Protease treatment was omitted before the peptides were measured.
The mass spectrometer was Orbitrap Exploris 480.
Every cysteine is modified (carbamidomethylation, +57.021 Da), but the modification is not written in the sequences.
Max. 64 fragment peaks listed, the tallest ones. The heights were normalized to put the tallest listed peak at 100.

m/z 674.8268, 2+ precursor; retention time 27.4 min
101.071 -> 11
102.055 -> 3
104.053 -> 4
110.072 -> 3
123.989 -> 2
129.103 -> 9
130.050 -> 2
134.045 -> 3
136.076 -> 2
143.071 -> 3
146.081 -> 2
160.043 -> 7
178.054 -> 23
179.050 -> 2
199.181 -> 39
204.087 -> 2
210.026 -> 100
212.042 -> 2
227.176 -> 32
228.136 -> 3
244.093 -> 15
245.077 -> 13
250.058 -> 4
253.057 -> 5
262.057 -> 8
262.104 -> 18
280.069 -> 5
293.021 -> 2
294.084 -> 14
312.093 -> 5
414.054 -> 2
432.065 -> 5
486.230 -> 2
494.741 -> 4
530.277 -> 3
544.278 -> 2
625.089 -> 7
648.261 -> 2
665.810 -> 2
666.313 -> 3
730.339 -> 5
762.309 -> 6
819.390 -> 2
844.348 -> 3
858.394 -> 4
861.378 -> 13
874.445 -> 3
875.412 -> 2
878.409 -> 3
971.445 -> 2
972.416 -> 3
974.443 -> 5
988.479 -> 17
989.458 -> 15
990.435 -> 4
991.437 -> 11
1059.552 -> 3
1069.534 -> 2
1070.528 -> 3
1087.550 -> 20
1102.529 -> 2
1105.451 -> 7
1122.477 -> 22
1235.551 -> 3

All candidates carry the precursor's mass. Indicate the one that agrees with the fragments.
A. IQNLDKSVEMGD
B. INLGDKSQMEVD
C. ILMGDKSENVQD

The answer is C. Match counts for b and y ions: 2 for A, 3 for B and 11 for C.

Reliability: 99%
Fragment ions: 199.181 -> a2 | 227.176 -> b2 | 1122.477 -> y10 | 1087.550 -> b10 | 262.104 -> y2 | 988.479 -> b9 | 244.093 -> y2-H2O | 245.077 -> y2-NH3 | 101.071 -> imm(Q) | 991.437 -> y9 | 1105.451 -> y10-NH3 | 494.741 -> b9²⁺ | 104.053 -> imm(M) | 1070.528 -> b10-NH3 | 666.313 -> parent-NH3²⁺ | 102.055 -> imm(E) | 1235.551 -> y11 | 228.136 -> int VQ | 1059.552 -> a10 | 134.045 -> y1 | 971.445 -> b9-NH3 | 544.278 -> b10²⁺ | 1069.534 -> b10-H2O | 819.390 -> y7 | 486.230 -> b9-NH3²⁺